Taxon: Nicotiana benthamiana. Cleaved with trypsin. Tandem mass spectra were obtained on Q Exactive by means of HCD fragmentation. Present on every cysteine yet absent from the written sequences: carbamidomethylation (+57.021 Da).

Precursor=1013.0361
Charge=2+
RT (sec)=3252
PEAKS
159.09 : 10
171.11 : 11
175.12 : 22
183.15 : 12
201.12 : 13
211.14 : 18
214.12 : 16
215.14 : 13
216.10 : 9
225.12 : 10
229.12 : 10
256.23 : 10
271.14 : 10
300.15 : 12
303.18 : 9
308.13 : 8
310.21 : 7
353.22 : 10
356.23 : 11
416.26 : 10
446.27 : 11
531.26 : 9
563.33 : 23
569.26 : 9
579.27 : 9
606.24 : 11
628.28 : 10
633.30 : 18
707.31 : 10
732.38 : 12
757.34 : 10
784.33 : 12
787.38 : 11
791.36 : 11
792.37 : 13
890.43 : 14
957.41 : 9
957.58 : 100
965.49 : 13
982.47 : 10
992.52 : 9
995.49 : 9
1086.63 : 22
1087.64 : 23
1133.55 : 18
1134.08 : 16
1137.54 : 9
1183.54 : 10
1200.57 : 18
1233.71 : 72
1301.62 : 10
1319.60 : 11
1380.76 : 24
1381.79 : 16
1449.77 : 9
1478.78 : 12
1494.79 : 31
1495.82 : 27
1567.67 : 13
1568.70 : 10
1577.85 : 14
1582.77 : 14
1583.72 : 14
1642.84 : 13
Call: AAAGLM(+15.99)NFFEPALLFIQR (secure, 99%)
Theoretical neutral mass: 2024.0554 Da | Error: +1.1 ppm | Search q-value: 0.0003 | Precursor neutral mass: 2024.058 Da | Order not shown by the fragments: L5-M6, P11-L14
Assignments: 957.58 = y8, 1233.71 = y10, 1380.76 = y11, 1087.64 = y9 13C, 563.33 = y4, 175.12 = y1, 1086.63 = y9, 214.12 = b3, 1577.85 = y13-CH4SO, 792.37 = b8, 416.26 = y3, 271.14 = b4, 628.28 = b7-NH3, 531.26 = b6, 303.18 = y2